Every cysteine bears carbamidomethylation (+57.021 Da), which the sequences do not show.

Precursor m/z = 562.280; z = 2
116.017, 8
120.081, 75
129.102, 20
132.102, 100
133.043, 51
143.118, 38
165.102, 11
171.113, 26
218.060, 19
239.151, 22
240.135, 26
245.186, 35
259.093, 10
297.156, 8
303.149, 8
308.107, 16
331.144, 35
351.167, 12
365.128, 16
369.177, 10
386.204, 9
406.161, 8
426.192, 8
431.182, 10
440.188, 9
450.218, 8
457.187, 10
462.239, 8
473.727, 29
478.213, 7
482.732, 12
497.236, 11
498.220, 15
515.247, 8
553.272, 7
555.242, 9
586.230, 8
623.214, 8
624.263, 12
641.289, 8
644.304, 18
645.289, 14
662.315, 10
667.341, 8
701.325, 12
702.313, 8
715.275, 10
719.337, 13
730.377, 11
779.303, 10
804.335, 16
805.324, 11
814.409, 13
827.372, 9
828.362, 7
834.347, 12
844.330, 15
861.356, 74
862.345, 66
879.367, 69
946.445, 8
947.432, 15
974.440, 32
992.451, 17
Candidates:
1. QKEEFCGLL 98%
Matched intensity: 73% | Bonds covered: 5 of 8 | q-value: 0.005 | Protein's organism: Homo sapiens
Explained peaks: 132.102 y1 +L, 245.186 y2 +L, 462.239 y4 +CG, 386.204 b3 +QKE, 515.247 b4 +E, 662.315 b5 +F, 879.367 b7 +CG, 440.188 b7^2+, 992.451 b8 +L, 239.151 b2-18, 240.135 b2-17, 369.177 b3-17, 497.236 b4-18, 498.220 b4-17, 644.304 b5-18, 645.289 b5-17, 804.335 b6-18, 805.324 b6-17, 861.356 b7-18, 862.345 b7-17, 431.182 b7-18^2+, 974.440 b8-18, 553.272 precursor-18^2+, 143.118 GL-28 internal, 171.113 GL internal, 218.060 CG internal, 259.093 EE internal, 308.107 FC internal, 331.144 CGL internal, 365.128 FCG internal, 406.161 EEF internal, 478.213 FCGL internal, 120.081 imm(F), 133.043 imm(C(cam))

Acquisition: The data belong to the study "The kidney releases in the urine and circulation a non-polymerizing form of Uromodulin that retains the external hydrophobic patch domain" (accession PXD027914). Organism(s): Homo sapiens. Sample conditions: method: Orbitrap Fusion Lumos, chymotrypsin digest, EThcD. Peptides were produced with chymotrypsin as the protease. Fragmentation by HCD.